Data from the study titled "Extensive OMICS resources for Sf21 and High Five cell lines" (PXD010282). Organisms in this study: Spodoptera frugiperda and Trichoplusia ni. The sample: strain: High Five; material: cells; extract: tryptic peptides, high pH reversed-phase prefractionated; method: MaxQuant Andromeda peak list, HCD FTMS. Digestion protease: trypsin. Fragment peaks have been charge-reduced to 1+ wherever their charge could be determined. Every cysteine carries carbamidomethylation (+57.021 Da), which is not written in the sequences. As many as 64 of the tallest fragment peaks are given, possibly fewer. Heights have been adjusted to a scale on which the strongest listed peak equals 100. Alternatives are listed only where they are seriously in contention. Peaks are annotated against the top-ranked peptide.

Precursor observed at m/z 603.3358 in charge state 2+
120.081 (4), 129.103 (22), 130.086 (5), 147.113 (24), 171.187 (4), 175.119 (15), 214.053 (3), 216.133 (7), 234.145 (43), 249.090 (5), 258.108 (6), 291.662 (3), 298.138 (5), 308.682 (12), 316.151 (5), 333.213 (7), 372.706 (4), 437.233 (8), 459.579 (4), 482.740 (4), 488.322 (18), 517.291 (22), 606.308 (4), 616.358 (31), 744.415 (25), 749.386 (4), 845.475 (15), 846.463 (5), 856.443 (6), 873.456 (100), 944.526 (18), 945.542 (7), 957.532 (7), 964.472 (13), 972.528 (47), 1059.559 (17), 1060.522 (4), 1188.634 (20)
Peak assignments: 147.113 [y_1], 234.145 [y_2], 333.213 [y_3], 517.291 [b_4], 616.358 [b_5], 308.682 [b_5++], 744.415 [b_6], 873.456 [b_7], 437.233 [b_7++], 972.528 [b_8], 1059.559 [b_9], 129.103 [y_1-H2O], 130.086 [y_1-NH3], 216.133 [y_2-H2O], 944.526 [a_8], 258.108 [int QE], 298.138 [int EVS-H2O], 316.151 [int EVS], 120.081 [Imm-F]
Call: RFNVVQEVSK
Assignment confidence: almost certain
Chemical formula: C53H88N16O16 | Theoretical neutral mass: 1204.6564 Da | Error: +0.5 ppm | Intensity explained: 74% | Cleavages seen: 6 of 9